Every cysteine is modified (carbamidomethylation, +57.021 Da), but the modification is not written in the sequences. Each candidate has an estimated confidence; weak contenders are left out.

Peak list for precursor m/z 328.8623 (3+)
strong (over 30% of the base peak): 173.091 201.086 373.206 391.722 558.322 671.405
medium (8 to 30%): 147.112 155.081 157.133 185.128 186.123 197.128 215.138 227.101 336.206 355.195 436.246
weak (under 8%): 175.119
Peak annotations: 147.112 y1; 157.133 a2; 173.091 AE-CO internal; 185.128 b2; 186.123 GK internal; 201.086 AE internal; 227.101 PE internal; 336.206 y6^2+; 355.195 y3-H2O; 373.206 y3; 391.722 y7-H2O^2+; 436.246 y8^2+; 558.322 y5; 671.405 y6
Peptide: LAELGKPEK, 99%
PTMs: none; Formula: C44H77N11O14; Theoretical neutral mass: 983.5651 Da; Bonds covered: 6 of 8; Neutral mass: 983.565 Da; Order not shown by the fragments: G5-K6, P7-E8

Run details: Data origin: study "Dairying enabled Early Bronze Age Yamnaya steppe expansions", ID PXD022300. Ancient dental calculus from individuals of the western Eurasian steppe, from the Eneolithic to the Late Bronze Age, was analysed by shotgun palaeoproteomics. The aim was to detect dietary milk proteins and their animal source, and to test whether dairying began at the start of the Early Bronze Age. Each run is one individual's calculus extract. Sample details: organism: Homo sapiens; material: dental calculus (ancient). The protease used was trypsin. Mass spectrometer used: Q Exactive HF.